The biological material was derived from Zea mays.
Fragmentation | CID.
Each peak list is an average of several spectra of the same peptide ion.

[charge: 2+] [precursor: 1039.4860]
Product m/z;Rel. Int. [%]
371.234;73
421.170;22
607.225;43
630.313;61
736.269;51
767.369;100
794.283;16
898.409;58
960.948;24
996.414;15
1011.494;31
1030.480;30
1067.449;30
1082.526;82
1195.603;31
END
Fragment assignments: y3 = 371.234, y6 = 630.313, y7 = 767.369, y8 = 898.409, y9 = 1011.494, y10 = 1082.526, y11 = 1195.603, b4 = 421.170, b6 = 607.225, b7 = 736.269, b9 = 996.414, b10 = 1067.449, prec-H2O^2+ = 1030.480
Potential peptides:
* ASFDADEFIALMHGSDPVR: 0.99
Modified residues: none
Molecular formula: C91H136N24O30S
Explained intensity: 94%
Order not shown by the fragments: A1-D4, A5-D6, G14-D16, P17-R19